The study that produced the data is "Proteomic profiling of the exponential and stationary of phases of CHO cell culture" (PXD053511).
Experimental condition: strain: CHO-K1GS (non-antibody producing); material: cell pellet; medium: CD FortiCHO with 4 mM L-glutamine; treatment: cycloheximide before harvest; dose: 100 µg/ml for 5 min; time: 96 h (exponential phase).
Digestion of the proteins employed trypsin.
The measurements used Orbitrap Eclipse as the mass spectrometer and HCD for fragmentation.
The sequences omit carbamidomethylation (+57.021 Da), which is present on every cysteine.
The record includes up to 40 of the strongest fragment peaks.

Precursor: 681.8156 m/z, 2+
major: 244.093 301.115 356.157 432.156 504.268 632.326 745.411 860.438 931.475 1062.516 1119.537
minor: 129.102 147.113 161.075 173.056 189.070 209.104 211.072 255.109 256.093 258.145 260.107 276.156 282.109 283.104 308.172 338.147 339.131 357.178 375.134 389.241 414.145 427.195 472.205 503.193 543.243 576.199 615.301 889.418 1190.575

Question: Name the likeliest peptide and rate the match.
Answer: GDAGMADIQDLEK
Match confidence: very strong, 99%

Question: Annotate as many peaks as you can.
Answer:
| m/z | ion |
|---|---|
| 931.475 | y8 |
| 860.438 | y7 |
| 1119.537 | y10 |
| 745.411 | y6 |
| 1062.516 | y9 |
| 632.326 | y5 |
| 301.115 | b4 |
| 504.268 | y4 |
| 244.093 | b3 |
| 432.156 | b5 |
| 283.104 | b4-18 |
| 147.113 | y1 |
| 173.056 | b2 |
| 260.107 | int AGM |
| 389.241 | y3 |
| 276.156 | y2 |
| 189.070 | int GM |
| 615.301 | y5-17 |
| 129.102 | y1-18 |
| 375.134 | int DAGM |
| 1190.575 | y11 |
| 472.205 | int DIQD |
| 414.145 | b5-18 |
| 258.145 | y2-18 |
| 357.178 | int DIQ |
| 161.075 | int GM-28 |
| 503.193 | b6 |

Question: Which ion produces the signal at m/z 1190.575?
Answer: The ion y11 gives the peak at m/z 1190.575; it corresponds to the last 11 residues (AGMADIQDLEK), charge 1+.